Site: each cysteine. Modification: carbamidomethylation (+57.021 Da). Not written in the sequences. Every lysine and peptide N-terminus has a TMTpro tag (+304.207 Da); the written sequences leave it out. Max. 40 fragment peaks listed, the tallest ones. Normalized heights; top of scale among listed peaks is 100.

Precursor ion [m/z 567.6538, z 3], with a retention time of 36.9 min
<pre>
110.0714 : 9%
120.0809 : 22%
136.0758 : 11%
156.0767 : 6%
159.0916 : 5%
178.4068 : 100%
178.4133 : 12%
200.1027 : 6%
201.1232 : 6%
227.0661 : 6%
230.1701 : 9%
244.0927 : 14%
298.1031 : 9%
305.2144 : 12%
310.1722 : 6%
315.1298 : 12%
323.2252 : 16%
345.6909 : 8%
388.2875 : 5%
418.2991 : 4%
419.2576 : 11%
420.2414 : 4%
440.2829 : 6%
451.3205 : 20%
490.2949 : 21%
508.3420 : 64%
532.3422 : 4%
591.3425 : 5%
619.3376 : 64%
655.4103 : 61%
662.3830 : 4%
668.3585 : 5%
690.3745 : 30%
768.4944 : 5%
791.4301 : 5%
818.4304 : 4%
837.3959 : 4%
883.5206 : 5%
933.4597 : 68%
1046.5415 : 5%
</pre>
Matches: {"NAEAQDIFGK": "99%"}
PTMs: only the fixed ones | Error: +0.3 ppm | Explained intensity: 64% | Bond coverage: 9 of 9 | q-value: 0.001 | Protein match: Kinesin-like protein KIF11 (KIF11, P52732)
Labelled peaks: 120.0809 is immonium F, 200.1027 is AQ internal, 244.0927 is QD internal, 305.2144 is intact tag, 315.1298 is AQD internal, 419.2576 is b1, 451.3205 is y1, 490.2949 is b2, 508.3420 is y2, 591.3425 is a3, 619.3376 is b3, 655.4103 is y3, 662.3830 is a4, 690.3745 is b4, 768.4944 is y4, 818.4304 is b5, 883.5206 is y5, 933.4597 is b6, 1046.5415 is b7

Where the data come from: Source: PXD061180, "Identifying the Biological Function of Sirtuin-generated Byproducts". Sample from Homo sapiens. Conditions of this sample: strain: HCT116; material: cell lysate; extract: soluble fraction after 48-58 °C heat gradient; multiplexed treatments: water control, O-acetyl-ADP-ribose, ADP-ribose, nicotinamide, NAD, AMP (1 mM each). The digestion used trypsin. Spectra were recorded on Orbitrap Fusion Lumos using HCD fragmentation.